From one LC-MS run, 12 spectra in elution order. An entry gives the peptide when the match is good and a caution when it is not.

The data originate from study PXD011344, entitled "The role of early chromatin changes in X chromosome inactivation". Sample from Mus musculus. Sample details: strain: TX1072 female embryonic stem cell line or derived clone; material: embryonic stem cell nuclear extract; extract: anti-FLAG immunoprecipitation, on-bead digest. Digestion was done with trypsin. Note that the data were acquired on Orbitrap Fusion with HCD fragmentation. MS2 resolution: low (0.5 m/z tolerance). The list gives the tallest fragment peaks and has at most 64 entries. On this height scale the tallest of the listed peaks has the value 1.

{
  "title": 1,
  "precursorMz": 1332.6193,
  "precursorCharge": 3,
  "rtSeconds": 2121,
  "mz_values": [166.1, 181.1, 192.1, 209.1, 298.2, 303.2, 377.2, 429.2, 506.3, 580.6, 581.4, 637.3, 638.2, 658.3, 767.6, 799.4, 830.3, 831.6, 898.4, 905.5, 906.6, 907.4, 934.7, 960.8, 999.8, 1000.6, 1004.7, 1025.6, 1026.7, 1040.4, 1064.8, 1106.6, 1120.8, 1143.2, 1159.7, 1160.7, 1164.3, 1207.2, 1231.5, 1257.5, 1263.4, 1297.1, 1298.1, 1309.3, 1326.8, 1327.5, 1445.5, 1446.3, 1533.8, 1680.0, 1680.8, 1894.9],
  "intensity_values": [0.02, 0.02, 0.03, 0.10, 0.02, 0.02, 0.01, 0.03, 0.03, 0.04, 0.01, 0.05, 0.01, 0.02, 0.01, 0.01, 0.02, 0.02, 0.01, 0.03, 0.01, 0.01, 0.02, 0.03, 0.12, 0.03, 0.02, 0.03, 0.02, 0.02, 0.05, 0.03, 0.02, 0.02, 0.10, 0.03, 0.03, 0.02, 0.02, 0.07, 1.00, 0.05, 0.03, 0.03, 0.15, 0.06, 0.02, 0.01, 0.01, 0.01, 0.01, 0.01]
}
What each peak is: b(2) 209.1, y(2) 303.2, b(4) 377.2, b(5) 506.3, b(6) 637.3, b(6) iso1 638.2, b(25)(3+) 905.5, b(19)(2+) 1064.8, b(10) 1106.6, y(31)(3+) 1164.3, precursor-H2O(3+) 1326.8
Peptide call: AHPAEMPKEDSTTFANREDSVVAETQLASHSPEEQR at M+1
Confidence in the match: 30%
Lower-ranked matches: another sequence or form 70%
Measured neutral mass: 3994.836 Da (M+1 peak)

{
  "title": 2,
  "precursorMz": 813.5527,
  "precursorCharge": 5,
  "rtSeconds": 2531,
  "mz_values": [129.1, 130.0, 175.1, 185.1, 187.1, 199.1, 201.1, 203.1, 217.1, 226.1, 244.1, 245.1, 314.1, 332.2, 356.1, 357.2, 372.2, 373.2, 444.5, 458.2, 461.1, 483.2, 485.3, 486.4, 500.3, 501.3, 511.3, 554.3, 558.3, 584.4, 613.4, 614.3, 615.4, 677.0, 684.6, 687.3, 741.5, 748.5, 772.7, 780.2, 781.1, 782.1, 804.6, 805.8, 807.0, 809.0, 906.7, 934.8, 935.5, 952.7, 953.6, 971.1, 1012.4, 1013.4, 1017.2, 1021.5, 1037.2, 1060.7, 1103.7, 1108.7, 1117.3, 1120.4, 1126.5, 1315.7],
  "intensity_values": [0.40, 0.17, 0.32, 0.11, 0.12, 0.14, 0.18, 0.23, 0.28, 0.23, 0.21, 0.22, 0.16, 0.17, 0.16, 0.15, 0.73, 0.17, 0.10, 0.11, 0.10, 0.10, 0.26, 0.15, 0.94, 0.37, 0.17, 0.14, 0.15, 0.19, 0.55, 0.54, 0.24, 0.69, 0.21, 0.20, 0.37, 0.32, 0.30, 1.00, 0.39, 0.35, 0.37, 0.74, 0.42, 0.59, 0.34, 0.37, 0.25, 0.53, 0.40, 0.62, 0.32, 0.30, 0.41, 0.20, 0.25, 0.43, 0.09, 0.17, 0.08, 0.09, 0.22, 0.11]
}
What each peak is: y(1)-H2O 129.1, a(2) 175.1, b(2)-H2O 185.1, b(2) 203.1, y(4)-NH3 483.2, y(4) 500.3, y(4) iso1 501.3, y(5) 613.4, y(17)(2+) 952.7, y(18)(2+) 1017.2, y(19)(2+) 1060.7, b(10) 1108.7
Peptide call: MAPPPKEVEEDSEDEEMSEDEDDSSGEEEVVIPQKK at M+1
Confidence in the match: 85%
Lower-ranked matches: another sequence or form 15%
Modifications: none
Formula: C166H260N40O74S2
Calculated monoisotopic mass: 4061.7253 Da
Share of listed intensity explained: 23%
Measured neutral mass: 4062.727 Da (M+1 peak)
Order taken from the database: M1-A2, P3-E10, D11-M17, D20-V31, P33-K36

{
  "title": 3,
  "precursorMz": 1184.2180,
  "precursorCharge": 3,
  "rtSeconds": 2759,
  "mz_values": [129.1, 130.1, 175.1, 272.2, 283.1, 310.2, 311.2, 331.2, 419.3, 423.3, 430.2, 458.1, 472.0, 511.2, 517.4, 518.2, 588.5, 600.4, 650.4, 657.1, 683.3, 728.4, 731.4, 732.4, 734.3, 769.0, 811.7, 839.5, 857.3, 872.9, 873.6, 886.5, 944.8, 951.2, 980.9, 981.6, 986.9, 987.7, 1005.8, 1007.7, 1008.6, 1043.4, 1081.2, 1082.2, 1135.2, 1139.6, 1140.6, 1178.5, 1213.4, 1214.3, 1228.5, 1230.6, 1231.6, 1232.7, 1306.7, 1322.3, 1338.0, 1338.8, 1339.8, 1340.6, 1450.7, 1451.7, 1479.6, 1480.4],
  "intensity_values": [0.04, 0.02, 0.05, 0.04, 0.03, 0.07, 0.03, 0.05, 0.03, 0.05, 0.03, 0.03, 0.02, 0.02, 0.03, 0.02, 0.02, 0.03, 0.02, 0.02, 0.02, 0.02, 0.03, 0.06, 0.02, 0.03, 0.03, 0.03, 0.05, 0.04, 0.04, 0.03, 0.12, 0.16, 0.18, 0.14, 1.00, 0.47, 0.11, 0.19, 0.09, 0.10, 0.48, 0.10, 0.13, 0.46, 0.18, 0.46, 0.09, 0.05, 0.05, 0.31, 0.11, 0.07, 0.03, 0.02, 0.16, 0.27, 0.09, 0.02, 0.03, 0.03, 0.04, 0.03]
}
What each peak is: b(2) 272.2, y(2) 310.2, a(3) 331.2, y(3) 423.3, b(4) 430.2, y(14)(2+) 769.0, y(17)(2+) 944.8, b(18)(2+) 951.2, y(28)-NH3(3+) or y(28)-H2O(3+) 980.9, y(28)(3+) 986.9, b(29)(3+) 1005.8, b(19)(2+) 1007.7, b(30)(3+) 1043.4, b(31)(3+) 1081.2, b(32)(3+) 1135.2, b(23)(2+) 1213.4, y(23)-H2O(2+) 1230.6
Peptide call: RDSAYGSFSTCSSTPDHTLPKADASSTENILYK at M+1
Confidence in the match: 50%
Lower-ranked matches: RDSAYGSFSTCSSTPDHTLPKADASSTEN[+0.9840]ILYK 10%; another sequence or form 40%
Measured neutral mass: 3549.632 Da (M+1 peak)

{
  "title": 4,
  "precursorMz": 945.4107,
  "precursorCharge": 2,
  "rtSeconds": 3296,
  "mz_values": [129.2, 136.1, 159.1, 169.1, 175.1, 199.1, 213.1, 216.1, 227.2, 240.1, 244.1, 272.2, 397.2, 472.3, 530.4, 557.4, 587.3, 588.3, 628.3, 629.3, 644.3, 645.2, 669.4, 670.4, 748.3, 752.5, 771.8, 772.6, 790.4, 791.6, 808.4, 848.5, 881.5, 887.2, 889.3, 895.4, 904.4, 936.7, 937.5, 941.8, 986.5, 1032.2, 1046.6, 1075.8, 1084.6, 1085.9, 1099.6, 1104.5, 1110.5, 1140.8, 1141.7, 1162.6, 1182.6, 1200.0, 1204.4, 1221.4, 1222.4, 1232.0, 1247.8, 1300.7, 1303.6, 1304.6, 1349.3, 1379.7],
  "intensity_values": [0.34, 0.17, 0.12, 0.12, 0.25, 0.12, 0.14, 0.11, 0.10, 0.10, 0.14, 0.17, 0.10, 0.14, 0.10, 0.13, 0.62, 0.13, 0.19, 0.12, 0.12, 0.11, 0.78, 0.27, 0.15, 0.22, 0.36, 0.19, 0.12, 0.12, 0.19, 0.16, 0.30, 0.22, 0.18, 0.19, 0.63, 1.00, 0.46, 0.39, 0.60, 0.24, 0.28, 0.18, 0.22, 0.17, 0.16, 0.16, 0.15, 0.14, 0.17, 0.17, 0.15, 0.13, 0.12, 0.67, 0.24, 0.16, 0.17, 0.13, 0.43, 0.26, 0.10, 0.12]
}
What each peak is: a(1) 129.2, y(1) 175.1, a(2) 244.1, b(2) 272.2, b(4) 472.3, b(5) 587.3, b(5) iso1 588.3, y(7) 669.4, y(7) iso1 670.4, b(8) 904.4, precursor-H2O(2+) 936.7, y(10) 986.5, b(11)-NH3 1204.4, b(11) 1221.4, b(11) iso1 1222.4, y(13) 1303.6, y(13) iso1 1304.6
Peptide call: RDAEDAMDAMDGAVLD[-18.0106]GR
Confidence in the match: 35%
Lower-ranked matches: another sequence or form 65%
Measured neutral mass: 1888.807 Da

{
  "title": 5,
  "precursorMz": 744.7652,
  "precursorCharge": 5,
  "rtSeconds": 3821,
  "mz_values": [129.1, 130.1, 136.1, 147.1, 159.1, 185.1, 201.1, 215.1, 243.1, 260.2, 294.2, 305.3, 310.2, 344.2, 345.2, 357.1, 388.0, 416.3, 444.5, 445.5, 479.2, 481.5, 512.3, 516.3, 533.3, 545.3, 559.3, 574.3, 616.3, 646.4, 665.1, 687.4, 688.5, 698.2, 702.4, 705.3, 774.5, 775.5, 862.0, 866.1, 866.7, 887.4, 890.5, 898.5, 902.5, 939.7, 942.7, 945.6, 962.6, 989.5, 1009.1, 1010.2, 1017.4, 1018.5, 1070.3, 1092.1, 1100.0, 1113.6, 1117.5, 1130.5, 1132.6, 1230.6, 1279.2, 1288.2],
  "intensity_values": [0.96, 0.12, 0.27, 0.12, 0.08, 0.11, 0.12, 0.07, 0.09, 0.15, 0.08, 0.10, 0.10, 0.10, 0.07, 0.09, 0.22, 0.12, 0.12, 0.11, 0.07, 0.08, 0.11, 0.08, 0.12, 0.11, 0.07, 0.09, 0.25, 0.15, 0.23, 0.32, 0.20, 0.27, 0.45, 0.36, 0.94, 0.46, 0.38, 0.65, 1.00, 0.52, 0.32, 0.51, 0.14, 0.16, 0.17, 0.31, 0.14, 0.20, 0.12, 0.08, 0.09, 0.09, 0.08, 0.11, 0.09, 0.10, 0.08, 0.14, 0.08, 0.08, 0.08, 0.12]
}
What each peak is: y(1)-H2O 129.1, y(1) 147.1, b(3)(2+) 159.1, y(2)-NH3 201.1, b(7)(2+) 416.3, b(5) 574.3, b(6) 702.4, y(15)(2+) 774.5, b(16)(2+) 866.7, y(9) 962.6, b(9) 989.5, y(31)(3+) 1092.1, b(11) 1230.6
Peptide call: QSTEKQEGTLKQAQSSTEIPLQAESGQGTEEEAAK at M+1
Confidence in the match: 70%
Lower-ranked matches: another sequence or form 30%
Measured neutral mass: 3718.790 Da (M+1 peak)

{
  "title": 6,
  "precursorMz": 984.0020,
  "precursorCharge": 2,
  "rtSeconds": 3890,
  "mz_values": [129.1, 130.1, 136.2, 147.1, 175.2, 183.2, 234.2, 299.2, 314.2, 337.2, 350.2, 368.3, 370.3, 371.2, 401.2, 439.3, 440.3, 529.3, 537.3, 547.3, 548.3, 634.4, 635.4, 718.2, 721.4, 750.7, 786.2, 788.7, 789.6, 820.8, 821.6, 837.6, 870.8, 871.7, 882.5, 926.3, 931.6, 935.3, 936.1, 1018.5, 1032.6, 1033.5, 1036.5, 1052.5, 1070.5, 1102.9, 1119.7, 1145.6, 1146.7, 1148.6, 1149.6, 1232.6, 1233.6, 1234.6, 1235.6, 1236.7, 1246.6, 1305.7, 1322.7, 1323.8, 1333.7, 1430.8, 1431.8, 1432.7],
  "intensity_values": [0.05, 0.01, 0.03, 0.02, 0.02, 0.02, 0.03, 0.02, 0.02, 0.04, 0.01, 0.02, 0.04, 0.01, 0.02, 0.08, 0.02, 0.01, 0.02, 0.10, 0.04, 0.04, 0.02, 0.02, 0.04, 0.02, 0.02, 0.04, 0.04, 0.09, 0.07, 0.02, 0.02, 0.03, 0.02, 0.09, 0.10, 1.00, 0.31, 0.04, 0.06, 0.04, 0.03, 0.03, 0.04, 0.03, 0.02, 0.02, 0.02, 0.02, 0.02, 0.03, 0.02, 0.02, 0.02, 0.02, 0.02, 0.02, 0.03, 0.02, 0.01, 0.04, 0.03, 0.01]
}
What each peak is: y(1)-H2O 129.1, y(1) 147.1, y(2) 234.2, b(3) 299.2, y(3) 337.2, b(4) 370.3, b(4) iso1 371.2, b(5)-H3PO4 439.3, b(5)-H3PO4 iso1 440.3, y(5)-H2O 529.3, b(5) 537.3, y(5) 547.3, y(5) iso1 548.3, y(7) 721.4, y(16)-H3PO4(2+) 786.2, b(9)-H3PO4 837.6, y(9) 931.6, precursor-H3PO4(2+) 935.3, b(10)-H2O 1018.5, y(10) 1032.6, y(10) iso1 1033.5, b(10) 1036.5, y(11) 1145.6, y(11) iso1 1146.7, b(12)-H3PO4 1148.6, y(12) 1232.6, y(12) iso1 1233.6, b(14)-H3PO4 1322.7, b(14)-H3PO4 iso1 1323.8, y(14) 1430.8, y(14) iso1 1431.8
Peptide call: KGLAS[+79.9663]PTSITPISSPLCSK
Confidence in the match: 98%
Lower-ranked matches: n/a
Modifications: phosphorylation on S5
Formula: C82H144N21O30PS
Calculated monoisotopic mass: 1965.9846 Da
Share of listed intensity explained: 63%
Measured neutral mass: 1965.989 Da
Order taken from the database: K1-L3, P6-T7, P11-I12, P15-L16

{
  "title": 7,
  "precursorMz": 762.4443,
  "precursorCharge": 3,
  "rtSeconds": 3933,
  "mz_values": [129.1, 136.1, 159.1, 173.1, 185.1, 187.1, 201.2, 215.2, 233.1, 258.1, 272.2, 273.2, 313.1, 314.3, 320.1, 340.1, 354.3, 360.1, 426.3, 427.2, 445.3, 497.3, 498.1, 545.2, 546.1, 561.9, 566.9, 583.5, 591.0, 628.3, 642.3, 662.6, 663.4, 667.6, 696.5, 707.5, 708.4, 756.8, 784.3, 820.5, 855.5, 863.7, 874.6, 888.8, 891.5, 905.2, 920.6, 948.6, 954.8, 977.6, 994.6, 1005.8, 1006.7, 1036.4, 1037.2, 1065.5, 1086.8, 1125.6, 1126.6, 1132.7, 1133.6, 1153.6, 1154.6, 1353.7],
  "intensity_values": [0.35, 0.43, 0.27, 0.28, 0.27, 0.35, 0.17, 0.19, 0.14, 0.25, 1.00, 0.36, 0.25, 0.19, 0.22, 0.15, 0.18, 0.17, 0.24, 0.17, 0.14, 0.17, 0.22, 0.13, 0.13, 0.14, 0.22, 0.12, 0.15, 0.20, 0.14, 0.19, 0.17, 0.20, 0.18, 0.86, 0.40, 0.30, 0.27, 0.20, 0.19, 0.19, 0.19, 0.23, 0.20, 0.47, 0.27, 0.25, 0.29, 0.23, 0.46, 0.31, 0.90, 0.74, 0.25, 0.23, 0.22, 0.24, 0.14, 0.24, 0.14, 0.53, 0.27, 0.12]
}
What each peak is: Imm-Y 136.1, y(3)(2+) 185.1, a(2) 187.1, b(2) 215.2, y(2) 272.2, y(7)(2+) 354.3, b(3)-H2O 360.1, y(4) 426.3, y(5) 497.3, y(12)(2+) 566.9, y(7) 707.5, y(7) iso1 708.4, precursor-H2O(3+) 756.8, y(8) 820.5, y(18)(2+) 855.5, y(9)-NH3 874.6, y(9) 891.5, y(19)(2+) 905.2, y(10) 948.6, y(20)(2+) 954.8, y(21)(2+) 1036.4, y(22)(2+) 1086.8, y(12) 1132.7, y(12) iso1 1133.6, b(11) 1153.6, b(11) iso1 1154.6
Peptide call: ITYVVRPGPGLP[+15.9949]AGALPLAGPPR
Confidence in the match: 70%
Lower-ranked matches: another sequence or form 30%
Measured neutral mass: 2284.311 Da

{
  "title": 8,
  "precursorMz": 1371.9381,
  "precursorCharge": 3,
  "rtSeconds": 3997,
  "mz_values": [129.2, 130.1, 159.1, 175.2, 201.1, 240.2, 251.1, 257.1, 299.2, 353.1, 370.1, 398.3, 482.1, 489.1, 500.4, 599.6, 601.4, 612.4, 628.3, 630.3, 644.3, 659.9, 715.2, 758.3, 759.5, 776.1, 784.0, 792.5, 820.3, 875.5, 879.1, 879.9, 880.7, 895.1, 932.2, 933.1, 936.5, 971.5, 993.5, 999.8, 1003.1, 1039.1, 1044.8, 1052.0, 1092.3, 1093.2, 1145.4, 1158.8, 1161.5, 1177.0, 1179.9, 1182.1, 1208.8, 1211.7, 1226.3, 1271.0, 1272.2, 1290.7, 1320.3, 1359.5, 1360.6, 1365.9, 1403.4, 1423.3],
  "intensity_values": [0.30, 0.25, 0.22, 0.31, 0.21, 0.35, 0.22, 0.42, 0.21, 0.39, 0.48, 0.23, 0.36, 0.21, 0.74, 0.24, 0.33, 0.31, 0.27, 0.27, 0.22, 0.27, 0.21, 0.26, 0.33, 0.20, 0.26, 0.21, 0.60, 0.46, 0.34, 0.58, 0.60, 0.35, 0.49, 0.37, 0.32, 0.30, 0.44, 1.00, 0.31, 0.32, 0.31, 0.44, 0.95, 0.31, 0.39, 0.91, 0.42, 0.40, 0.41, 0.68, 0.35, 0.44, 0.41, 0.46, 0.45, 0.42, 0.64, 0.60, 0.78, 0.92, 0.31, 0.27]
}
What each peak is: y(1)-H2O or b(2)(2+) 129.2, y(4)(2+) 251.1, b(2) 257.1, b(3) 370.1, y(8)(2+) 489.1, y(4) 500.4, y(5) 601.4, b(5) 628.3, b(20)(2+) 1182.1, y(21)(2+) 1226.3
Peptide call: QQLEEEEEQFSGVQMDENVLNANSEEEMEDTPKQK at M+2
Confidence in the match: 75%
Lower-ranked matches: QQLEEEEEQFSGVQMDEN[+0.9840]VLNANSEEEMEDTPKQK at M+1 10%; another sequence or form 15%
Measured neutral mass: 4112.792 Da (M+2 peak)

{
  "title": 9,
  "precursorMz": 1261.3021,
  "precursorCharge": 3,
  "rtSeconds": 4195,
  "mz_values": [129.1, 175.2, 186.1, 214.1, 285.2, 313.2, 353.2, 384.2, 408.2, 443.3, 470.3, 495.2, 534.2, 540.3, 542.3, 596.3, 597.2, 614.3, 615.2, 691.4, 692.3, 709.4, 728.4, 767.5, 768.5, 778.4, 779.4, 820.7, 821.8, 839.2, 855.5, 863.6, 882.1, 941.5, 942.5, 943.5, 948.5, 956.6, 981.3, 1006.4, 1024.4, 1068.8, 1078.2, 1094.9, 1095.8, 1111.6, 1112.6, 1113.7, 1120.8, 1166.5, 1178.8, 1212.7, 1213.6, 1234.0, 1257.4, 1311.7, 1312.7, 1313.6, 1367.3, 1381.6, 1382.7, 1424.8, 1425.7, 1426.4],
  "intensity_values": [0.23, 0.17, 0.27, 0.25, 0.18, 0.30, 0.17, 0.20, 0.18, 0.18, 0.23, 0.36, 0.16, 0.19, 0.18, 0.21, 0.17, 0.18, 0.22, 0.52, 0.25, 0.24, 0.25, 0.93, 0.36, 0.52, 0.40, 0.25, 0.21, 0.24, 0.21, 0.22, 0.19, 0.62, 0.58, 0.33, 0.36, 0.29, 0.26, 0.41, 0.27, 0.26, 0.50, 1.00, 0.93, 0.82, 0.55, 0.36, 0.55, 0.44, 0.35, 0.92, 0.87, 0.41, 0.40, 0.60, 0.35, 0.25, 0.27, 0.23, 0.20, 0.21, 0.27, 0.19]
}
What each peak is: y(1)-H2O 129.1, a(2) 186.1, b(2) 214.1, a(3) 285.2, b(3) 313.2, b(7)(2+) 384.2, y(4) 408.2, y(5) 495.2, b(5) 540.3, y(7) 691.4, y(7) iso1 692.3, b(7) 767.5, b(7) iso1 768.5, y(8) 778.4, y(9) 941.5, b(18)-H2O(2+) 948.5, y(11) 1111.6, y(11) iso1 1112.6, b(22)(2+) 1178.8, y(12) 1212.7, y(12) iso1 1213.6, y(13) 1311.7, y(13) iso1 1312.7, b(13) 1381.6, b(13) iso1 1382.7, y(14) 1424.8
Peptide call: NVVNIARPSSQQSSWTSANNDVIVTGIYSPVSSSSK at M+2
Confidence in the match: 85%
Lower-ranked matches: another sequence or form 15%
Modifications: none
Formula: C161H259N47O58
Calculated monoisotopic mass: 3778.8762 Da
Share of listed intensity explained: 47%
Measured neutral mass: 3780.884 Da (M+2 peak)
Order taken from the database: N1-V2, N4-I5, A6-R7, P8-S13, S14-V22, G26-I27, P30-V31, S33-K36

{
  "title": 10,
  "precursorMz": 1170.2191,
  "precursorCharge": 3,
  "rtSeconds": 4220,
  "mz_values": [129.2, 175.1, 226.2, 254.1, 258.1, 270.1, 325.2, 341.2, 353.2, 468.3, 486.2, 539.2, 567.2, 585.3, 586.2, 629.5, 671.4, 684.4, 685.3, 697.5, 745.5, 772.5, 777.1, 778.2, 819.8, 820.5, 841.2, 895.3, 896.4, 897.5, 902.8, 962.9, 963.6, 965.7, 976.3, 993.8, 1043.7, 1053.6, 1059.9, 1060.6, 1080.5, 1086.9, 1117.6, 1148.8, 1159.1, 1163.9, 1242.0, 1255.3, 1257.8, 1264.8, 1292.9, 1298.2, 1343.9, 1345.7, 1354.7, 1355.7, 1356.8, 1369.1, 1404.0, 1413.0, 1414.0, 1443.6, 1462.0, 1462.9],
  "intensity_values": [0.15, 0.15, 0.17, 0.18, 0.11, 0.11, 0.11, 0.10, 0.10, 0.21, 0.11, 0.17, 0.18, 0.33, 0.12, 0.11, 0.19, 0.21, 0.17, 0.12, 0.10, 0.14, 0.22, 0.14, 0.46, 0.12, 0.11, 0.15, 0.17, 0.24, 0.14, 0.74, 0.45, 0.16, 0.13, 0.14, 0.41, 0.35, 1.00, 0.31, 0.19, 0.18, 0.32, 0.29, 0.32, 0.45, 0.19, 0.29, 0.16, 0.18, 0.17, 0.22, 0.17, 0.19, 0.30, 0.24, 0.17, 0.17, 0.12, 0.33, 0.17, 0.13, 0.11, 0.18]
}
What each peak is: y(1)-H2O 129.2, b(5)-H2O 468.3, b(5) 486.2, b(6) 585.3, b(6) iso1 586.2, y(6) 671.4, b(7) 684.4, y(7) 772.5, y(13)(2+) 777.1, y(14)(2+) 841.2, b(9)-H2O 896.4, b(9)-NH3 or y(15)(2+) 897.5, y(29)(3+) 1059.9, b(22)-H2O(2+) 1148.8, y(23)(2+) 1298.2, b(25)(2+) 1369.1, y(25)(2+) 1413.0, y(26)(2+) 1462.9
Peptide call: ESDPGVVTQ[+0.9840]DVNTTTAVLQNENEYMTPVRDGK
Confidence in the match: 40%
Lower-ranked matches: ESDPGVVTQDVNTTTAVLQNENEYMTPVRDGK at M+1 15%; ESDPGVVTQDVN[+0.9840]TTTAVLQNENEYMTPVRDGK 10%; ESDPGVVTQDVNTTTAVLQ[+0.9840]NENEYMTPVRDGK 5%; another sequence or form 30%
Measured neutral mass: 3507.635 Da

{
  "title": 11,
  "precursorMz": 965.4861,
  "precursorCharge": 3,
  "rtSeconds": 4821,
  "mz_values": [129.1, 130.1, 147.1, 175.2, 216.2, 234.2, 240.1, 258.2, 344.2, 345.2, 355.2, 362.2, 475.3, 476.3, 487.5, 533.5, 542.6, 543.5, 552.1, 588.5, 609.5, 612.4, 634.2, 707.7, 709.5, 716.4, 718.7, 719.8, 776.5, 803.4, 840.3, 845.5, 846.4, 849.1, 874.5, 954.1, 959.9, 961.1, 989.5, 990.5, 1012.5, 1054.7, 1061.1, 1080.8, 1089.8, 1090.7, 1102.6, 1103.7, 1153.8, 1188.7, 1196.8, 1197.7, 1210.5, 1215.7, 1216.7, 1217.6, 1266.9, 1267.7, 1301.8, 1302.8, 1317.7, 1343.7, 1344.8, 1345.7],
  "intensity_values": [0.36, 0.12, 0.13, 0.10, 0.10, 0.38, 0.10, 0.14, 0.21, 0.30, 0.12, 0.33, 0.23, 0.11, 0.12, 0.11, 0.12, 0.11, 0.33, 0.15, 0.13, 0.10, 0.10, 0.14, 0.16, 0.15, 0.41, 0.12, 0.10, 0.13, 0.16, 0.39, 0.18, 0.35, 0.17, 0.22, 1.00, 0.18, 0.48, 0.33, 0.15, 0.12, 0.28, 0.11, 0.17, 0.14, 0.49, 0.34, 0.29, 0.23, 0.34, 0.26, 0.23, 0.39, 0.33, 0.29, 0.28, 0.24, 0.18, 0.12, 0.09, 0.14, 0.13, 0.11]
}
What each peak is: y(1)-H2O 129.1, y(1) 147.1, y(2)-H2O 216.2, y(2) 234.2, b(3)-H2O 258.2, y(3)-H2O 344.2, y(3)-NH3 345.2, y(3) 362.2, y(4) 475.3, y(8)(2+) 487.5, b(10)(2+) or y(9)(2+) 552.1, y(5) 588.5, y(10)(2+) 609.5, y(12)-H2O(2+) 709.5, y(6) 716.4, y(12)(2+) 718.7, y(14)(2+) 840.3, y(7) 845.5, y(7) iso1 846.4, b(8) 874.5, b(9) 989.5, b(9) iso1 990.5, b(19)-H2O(2+) 1080.8, b(19)(2+) 1089.8, y(9) or b(10) 1102.6, b(20)(2+) 1153.8, b(21)(2+) 1210.5, b(11) 1215.7, b(11) iso1 1216.7, y(10) 1217.6, b(22)(2+) 1266.9, b(12) 1343.7, b(12) iso1 1344.8
Peptide call: STSLSRLEDLLQDSMDEKEQLIQSK at M+1
Confidence in the match: 80%
Lower-ranked matches: another sequence or form 20%
Measured neutral mass: 2893.436 Da (M+1 peak)

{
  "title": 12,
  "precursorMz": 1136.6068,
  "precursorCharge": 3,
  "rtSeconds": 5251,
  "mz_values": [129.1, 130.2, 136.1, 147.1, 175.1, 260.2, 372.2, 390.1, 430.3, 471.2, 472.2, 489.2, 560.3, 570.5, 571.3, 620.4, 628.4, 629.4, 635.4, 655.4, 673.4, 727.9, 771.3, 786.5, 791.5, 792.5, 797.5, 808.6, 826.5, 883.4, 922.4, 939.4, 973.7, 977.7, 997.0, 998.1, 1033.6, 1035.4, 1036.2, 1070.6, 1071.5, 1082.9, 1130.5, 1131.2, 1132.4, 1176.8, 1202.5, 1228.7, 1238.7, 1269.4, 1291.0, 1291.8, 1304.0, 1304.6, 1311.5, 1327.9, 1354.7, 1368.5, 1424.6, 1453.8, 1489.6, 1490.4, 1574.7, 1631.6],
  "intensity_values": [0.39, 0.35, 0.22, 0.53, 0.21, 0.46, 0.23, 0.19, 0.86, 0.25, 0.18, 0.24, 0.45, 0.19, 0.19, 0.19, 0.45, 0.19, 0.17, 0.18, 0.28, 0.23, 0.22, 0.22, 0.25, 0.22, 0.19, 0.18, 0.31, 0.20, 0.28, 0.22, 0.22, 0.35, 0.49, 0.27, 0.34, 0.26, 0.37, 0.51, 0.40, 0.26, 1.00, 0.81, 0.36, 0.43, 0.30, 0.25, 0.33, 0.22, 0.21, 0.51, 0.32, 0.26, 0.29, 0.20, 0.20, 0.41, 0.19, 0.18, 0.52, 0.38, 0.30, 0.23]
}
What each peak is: y(1)-H2O 129.1, y(1) 147.1, b(1) 175.1, y(2) 260.2, y(4) 430.3, y(11)(2+) 571.3, b(11)(2+) 628.4, y(12)(2+) 635.4, b(13)(2+) 727.9, y(16)-H2O(2+) 797.5, y(8)-H2O 808.6, y(8) 826.5, y(29)(3+) 973.7, y(20)(2+) 977.7, precursor-H2O(3+) 1130.5, b(25)(2+) 1291.8, y(26)(2+) 1311.5, y(28)(2+) 1424.6, b(29)(2+) 1489.6, b(31)(2+) 1574.7, b(32)(2+) 1631.6
Peptide call: [+43.0058]-MESVALLQRPSQAPSASALASESARPLADGLIK
Confidence in the match: 25%
Lower-ranked matches: another sequence or form 75%
Measured neutral mass: 3406.799 Da